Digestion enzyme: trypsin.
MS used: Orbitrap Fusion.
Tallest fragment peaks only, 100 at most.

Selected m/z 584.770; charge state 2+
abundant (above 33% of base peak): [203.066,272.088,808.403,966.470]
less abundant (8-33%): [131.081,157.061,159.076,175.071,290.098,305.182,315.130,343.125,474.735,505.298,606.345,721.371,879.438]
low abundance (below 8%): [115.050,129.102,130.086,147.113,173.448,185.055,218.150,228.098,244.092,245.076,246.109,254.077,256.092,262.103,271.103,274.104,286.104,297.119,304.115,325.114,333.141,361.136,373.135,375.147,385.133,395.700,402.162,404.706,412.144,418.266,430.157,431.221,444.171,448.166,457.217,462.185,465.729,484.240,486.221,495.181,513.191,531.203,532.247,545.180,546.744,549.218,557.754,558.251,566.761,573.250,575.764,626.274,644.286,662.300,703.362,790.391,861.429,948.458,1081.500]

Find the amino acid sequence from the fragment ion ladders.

Since the precursor at m/z 584.770 has charge 2+, its neutral mass is 1167.525 Da.

y series (read from the C-terminus; start 19.018, water plus a proton):
y1 147.113: +128.095 = K
y2 218.150: +71.037 = A
y3 305.182: +87.032 = S
y4 418.266: +113.084 = L/I
y5 505.298: +87.032 = S
y6 606.345: +101.047 = T
y7 721.371: +115.026 = D
y8 808.403: +87.032 = S
y9 879.438: +71.035 = A
y10 966.470: +87.032 = S
y11 1081.500: +115.030 = D
Remainder from the last y ion to MH+: 87.03 = S

b ladder, read from the N-terminal end, beginning with a proton (1.007):
b2 203.066: +202.059 = a gap (could be A + M, or C + V, or D + S, in either order)
b3 290.098: +87.032 = S
b4 361.136: +71.038 = A
b5 448.166: +87.030 = S

The matched peptide reads SDSASDTSISAK and has a calculated mass of 1167.526 Da. Caveat: nothing in these steps tells L from I.

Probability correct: 0.99
Annotation:
147.11 → y1+ +K
218.15 → y2+ +A
305.18 → y3+ +S
418.27 → y4+ +I
505.30 → y5+ +S
606.35 → y6+ +T
721.37 → y7+ +D
808.40 → y8+ +S
404.71 → y8++
879.44 → y9+ +A
966.47 → y10+ +S
1081.50 → y11+ +D
203.07 → b2+ +SD
290.10 → b3+ +S
361.14 → b4+ +A
448.17 → b5+ +S
129.10 → y1-H2O+
130.09 → y1-NH3+
703.36 → y7-H2O+
790.39 → y8-H2O+
395.70 → y8-H2O++
861.43 → y9-H2O+
431.22 → y9-H2O++
948.46 → y10-H2O+
474.74 → y10-H2O++
532.25 → y11-H2O++
185.06 → b2-H2O+
272.09 → b3-H2O+
343.13 → b4-H2O+
430.16 → b5-H2O+
545.18 → b6-H2O+
175.07 → a2+
262.10 → a3+
333.14 → a4+
575.76 → parent-H2O++
131.08 → int(SA-CO)
159.08 → int(SA)
228.10 → int(SAS-H2O)
246.11 → int(SAS)
256.09 → int(DSA-H2O)
274.10 → int(DSA)
286.10 → int(SDT-H2O)
304.12 → int(SDT)